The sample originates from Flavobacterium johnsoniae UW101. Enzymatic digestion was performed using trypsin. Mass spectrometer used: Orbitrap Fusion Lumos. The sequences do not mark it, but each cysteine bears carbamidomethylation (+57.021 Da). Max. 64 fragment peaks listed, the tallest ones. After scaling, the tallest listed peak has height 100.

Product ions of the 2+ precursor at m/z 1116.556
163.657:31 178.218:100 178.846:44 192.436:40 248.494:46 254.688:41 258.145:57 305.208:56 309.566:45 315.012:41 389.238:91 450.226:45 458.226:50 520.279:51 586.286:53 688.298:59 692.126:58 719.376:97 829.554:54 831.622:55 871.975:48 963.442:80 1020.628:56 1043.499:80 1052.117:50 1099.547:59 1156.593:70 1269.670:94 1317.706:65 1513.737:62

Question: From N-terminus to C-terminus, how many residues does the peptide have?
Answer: Length: 19 residues.

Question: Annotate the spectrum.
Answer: y3 = 389.238, y4 = 520.279, y6 = 719.376, y8 = 963.442, y11 = 1317.706, b4 = 458.226, b5 = 586.286, b9 = 1043.499, b10 = 1156.593, b11 = 1269.670, b13 = 1513.737, y2-H2O = 258.145

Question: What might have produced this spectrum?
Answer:
1. AKEEQEAEKLIEDAQMLEK - secure

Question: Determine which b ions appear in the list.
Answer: b4, b5, b9, b10, b11 and b13.